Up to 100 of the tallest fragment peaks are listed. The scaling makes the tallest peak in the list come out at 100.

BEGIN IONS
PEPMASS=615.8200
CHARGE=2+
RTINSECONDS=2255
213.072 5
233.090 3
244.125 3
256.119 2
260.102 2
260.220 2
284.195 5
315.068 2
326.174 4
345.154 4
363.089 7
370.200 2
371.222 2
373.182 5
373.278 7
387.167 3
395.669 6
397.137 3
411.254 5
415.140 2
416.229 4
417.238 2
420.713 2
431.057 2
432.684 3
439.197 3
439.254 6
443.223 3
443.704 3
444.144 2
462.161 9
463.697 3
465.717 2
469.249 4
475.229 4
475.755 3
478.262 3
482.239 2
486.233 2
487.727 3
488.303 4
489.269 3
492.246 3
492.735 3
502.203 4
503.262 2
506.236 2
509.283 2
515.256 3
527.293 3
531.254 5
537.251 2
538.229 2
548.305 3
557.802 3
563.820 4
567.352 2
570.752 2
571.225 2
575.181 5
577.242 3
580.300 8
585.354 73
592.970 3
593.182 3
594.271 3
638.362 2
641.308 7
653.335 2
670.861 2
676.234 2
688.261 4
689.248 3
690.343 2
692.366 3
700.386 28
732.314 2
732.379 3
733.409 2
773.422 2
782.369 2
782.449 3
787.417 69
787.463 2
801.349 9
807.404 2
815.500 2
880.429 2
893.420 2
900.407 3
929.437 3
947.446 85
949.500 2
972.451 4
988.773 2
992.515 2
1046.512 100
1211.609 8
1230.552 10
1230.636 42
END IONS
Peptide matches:
1. ALVC(+57.02)SDPDLIK 0.99
Modifications: carbamidomethylation on C4
Precursor mass error: -5.8 ppm
Bonds covered: 8 of 10
Order not fixed by the main ion series: L9-K11
Matched peaks: 373.278 y(3) +LIK, 488.303 y(4) +D, 585.354 y(5) +P, 700.386 y(6) +D, 787.417 y(7) +S, 947.446 y(8) +C(+57.02), 1046.512 y(9) +V, 580.300 y(10) 2+ +L, 284.195 b(3) +ALV, 531.254 b(5) +C(+57.02)S, 567.352 y(5)-H2O, 929.437 y(8)-H2O, 465.717 y(8)-NH3 2+, 503.262 a(5), 1230.636 precursor, 260.102 internal-VC(+57.02), 415.140 internal-SDPD, 439.254 internal-PDLI, 462.161 internal-VC(+57.02)SD

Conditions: The digesting enzyme was trypsin.